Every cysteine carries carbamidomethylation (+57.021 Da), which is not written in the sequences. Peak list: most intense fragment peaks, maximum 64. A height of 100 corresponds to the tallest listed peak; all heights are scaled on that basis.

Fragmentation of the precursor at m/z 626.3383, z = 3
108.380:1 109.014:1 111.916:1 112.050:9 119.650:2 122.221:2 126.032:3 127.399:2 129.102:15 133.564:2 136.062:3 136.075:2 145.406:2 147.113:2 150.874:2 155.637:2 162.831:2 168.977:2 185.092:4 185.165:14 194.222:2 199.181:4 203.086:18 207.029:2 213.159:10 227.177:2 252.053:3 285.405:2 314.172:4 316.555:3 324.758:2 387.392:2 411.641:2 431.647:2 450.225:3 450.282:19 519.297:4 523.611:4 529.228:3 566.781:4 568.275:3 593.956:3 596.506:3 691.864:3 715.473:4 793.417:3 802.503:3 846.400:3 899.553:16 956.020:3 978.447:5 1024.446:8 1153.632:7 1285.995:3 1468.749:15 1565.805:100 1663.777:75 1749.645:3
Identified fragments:
ion	m/z
y1-H2O	129.102
imm. Y	136.075
y1	147.113
y9++	450.282
y7	715.473
y16++	793.417
y8	802.503
b8-H2O	846.400
y9	899.553
b9	978.447
Best hit: YKPTDGTTNPSLLLAASK
Posterior probability: 90%
Formula: C83H137N21O28; Share of listed intensity explained: 17%; Backbone bonds with an ion: 5 of 17; Observed mass: 1875.993 Da

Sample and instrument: Sampled organism(s): Exaiptasia diaphana. Conditions of this sample: material: whole anemones; extract: TiO2 phosphopeptide enrichment after high pH fractionation. Proteins were cut into peptides with trypsin. Note that fragments of known charge are reported as if singly charged.